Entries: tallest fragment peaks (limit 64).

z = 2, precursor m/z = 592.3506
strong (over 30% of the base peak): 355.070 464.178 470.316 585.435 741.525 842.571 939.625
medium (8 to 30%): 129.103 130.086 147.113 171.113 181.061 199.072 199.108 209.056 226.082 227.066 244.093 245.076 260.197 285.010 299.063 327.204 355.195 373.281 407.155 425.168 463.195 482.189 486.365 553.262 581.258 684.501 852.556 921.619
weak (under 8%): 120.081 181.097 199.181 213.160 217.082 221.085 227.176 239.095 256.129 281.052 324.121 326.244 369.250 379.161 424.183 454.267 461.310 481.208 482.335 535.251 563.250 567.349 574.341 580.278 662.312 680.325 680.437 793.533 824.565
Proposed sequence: EN(+0.98)PTGVVLLLK (firm)
Modifications: deamidation on N2; Molecular formula: C54H94N12O17; Precursor error: +0.6 ppm; Explained intensity: 65%
Identified fragments:
129.10  y(1)-H2O
130.09  y(1)-NH3
147.11  y(1)
171.11  internal-PT-CO
181.10  internal-PT-H2O
199.11  internal-PT
199.18  internal-LL-CO
213.16  internal-VL
217.08  a(2)
227.07  b(2)-H2O
227.18  internal-LL
245.08  b(2)
256.13  internal-PTG
260.20  y(2)
324.12  b(3)-H2O
326.24  internal-VLL
355.20  internal-PTGV
369.25  internal-GVVL
373.28  y(3)
425.17  b(4)-H2O
454.27  internal-PTGVV
461.31  y(9)-H2O 2+
470.32  y(9) 2+
482.19  b(5)-H2O
486.37  y(4)
567.35  internal-PTGVVL
581.26  b(6)-H2O
585.44  y(5)
680.33  b(7)-H2O
684.50  y(6)
741.53  y(7)
824.57  y(8)-H2O
842.57  y(8)
921.62  y(9)-H2O
939.63  y(9)

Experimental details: Sampled organism(s): Homo sapiens. Peptides were generated by digestion with trypsin. Fragmented by HCD.